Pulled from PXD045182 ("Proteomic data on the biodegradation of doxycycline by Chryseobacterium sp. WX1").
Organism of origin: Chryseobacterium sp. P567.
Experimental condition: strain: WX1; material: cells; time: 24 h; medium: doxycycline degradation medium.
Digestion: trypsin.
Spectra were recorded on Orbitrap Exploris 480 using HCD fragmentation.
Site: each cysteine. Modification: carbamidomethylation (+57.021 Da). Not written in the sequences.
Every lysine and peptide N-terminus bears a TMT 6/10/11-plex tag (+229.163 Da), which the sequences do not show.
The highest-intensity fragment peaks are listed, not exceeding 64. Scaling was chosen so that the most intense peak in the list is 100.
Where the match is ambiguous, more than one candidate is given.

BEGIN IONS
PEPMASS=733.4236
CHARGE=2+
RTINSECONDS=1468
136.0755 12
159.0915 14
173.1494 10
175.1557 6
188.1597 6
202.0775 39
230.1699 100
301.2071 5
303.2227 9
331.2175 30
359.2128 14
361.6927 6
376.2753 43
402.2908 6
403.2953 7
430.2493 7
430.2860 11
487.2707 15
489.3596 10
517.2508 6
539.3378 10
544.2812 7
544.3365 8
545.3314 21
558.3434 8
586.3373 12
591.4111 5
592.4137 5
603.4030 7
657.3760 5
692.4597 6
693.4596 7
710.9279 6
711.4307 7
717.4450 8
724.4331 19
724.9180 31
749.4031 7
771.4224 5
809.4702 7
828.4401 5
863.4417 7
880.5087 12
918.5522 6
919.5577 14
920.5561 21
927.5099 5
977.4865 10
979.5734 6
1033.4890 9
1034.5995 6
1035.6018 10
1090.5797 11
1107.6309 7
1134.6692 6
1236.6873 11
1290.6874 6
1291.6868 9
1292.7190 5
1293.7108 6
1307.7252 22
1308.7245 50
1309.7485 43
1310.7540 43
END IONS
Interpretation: EQVYNNLK (prob. 0.99)
Elemental formula: C60[13C]8H110N14[15N]2O19; Theoretical neutral mass: 1464.8342 Da; Precursor error: -1.1 ppm; Backbone bonds with an ion: 7 of 7; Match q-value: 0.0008
Marked peaks: immonium Y at 136.0755 | whole tag at 230.1699 | a1 at 331.2175 | b1 at 359.2128 | y1 at 376.2753 | b2 at 487.2707 | y2 at 489.3596 | a3 at 558.3434 | b3 at 586.3373 | y3 at 603.4030 | y4 at 717.4450 | b4 at 749.4031 | b5 at 863.4417 | y5 at 880.5087 | b6 at 977.4865 | y6 at 979.5734 | b7 at 1090.5797 | y7 at 1107.6309